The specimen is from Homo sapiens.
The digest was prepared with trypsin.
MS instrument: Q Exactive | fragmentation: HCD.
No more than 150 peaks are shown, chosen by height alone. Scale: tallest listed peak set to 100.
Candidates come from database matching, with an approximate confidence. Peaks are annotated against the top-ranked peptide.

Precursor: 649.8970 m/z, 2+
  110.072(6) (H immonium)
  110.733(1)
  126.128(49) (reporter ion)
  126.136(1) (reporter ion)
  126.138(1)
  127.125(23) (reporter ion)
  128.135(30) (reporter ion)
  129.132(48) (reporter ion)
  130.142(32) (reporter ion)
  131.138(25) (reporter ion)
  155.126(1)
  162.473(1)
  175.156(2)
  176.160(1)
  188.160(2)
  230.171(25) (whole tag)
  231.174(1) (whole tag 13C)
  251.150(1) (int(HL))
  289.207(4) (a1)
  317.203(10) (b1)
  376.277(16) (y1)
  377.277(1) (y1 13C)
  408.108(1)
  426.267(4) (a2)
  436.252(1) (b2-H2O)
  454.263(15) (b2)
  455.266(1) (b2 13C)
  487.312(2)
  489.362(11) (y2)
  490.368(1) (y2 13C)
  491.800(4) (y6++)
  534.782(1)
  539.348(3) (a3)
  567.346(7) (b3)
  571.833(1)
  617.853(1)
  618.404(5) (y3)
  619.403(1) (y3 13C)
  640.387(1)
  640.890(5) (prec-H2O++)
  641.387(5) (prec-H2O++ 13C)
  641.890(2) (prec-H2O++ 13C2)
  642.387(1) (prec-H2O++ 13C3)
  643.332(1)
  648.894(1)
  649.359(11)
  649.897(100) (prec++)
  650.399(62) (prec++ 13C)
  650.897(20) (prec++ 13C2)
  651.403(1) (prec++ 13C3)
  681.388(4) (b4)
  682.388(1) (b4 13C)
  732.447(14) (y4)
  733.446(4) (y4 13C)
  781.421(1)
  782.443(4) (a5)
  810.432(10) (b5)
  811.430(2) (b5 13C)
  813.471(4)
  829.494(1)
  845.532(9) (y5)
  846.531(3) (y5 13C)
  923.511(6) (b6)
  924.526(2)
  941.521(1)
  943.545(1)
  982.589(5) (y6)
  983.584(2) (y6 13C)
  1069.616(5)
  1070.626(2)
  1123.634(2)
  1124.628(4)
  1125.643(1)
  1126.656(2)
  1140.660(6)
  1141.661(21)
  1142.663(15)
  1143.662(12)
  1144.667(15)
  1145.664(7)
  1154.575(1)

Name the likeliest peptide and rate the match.
(tmt)-SHLNEIK(tmt), secure, 99%